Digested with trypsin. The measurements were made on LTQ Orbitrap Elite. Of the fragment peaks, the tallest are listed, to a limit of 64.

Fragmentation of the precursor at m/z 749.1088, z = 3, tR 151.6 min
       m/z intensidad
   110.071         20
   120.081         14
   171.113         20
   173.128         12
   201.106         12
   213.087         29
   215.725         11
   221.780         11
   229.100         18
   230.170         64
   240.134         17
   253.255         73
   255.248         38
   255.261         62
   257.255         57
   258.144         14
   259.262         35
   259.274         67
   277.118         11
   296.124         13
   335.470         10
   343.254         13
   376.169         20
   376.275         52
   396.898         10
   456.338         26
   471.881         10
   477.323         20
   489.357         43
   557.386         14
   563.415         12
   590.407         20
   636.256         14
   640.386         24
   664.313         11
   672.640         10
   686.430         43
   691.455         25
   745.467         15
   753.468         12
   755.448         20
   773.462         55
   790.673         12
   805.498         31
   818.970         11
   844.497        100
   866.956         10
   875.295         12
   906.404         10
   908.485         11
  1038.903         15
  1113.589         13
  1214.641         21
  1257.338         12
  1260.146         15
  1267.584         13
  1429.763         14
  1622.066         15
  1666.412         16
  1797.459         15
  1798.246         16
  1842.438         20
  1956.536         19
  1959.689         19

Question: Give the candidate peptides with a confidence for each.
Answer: {"[TMT6plex]-LITESAPDTGLLNTTIK[TMT6plex]": 0.99}

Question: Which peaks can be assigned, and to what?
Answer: y1 (376.275) | y2 (489.357) | y3 (590.407) | y4 (691.455) | y5 (805.498) | b1 (343.254) | b2 (456.338) | b3 (557.386) | b4 (686.430) | b5 (773.462) | b6 (844.497) | b10 (1214.641) | b5-H2O (755.448) | a5 (745.467) | whole tag (230.170)

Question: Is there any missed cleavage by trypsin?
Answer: No missed sites.